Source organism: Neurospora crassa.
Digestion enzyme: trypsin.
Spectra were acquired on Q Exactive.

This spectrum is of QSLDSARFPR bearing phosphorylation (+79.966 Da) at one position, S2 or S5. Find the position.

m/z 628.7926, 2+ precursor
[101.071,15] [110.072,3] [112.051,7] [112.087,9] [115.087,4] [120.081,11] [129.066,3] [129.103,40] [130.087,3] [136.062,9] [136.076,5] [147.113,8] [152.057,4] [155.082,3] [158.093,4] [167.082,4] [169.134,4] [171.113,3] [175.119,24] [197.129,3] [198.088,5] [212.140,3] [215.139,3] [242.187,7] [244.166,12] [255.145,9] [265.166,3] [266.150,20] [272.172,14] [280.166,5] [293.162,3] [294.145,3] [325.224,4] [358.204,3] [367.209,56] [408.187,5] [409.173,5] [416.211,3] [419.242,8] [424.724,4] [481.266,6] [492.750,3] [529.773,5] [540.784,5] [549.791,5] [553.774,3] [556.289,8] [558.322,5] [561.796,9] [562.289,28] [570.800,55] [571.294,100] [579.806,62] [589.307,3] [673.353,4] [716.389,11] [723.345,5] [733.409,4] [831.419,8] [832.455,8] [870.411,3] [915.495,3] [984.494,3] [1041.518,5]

The peptide is QS(+79.97)LDSARFPR; the site is S2. The ion evidence from y6^2 at 367.209, y7^2 at 424.724 and y8^2 at 481.266 matches a modified S2 and not a modification on S5.

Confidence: confident, 99%
What each peak is: 175.119 (y1 +R); 272.172 (y2 +P); 419.242 (y3 +F); 733.409 (y6 +SAR); 367.209 (y6^2); 424.724 (y7^2 +D); 481.266 (y8^2 +L); 158.093 (y1-17); 255.145 (y2-17); 558.322 (y4-17); 716.389 (y6-17); 358.204 (y6-18^2); 831.419 (y7-17); 416.211 (y7-17^2); 198.088 (b2-98); 984.494 (b9-98); 492.750 (b9-98^2); 101.071 (a1); 579.806 (precursor-98^2); 112.087 (imm(R-17)); 120.081 (imm(F))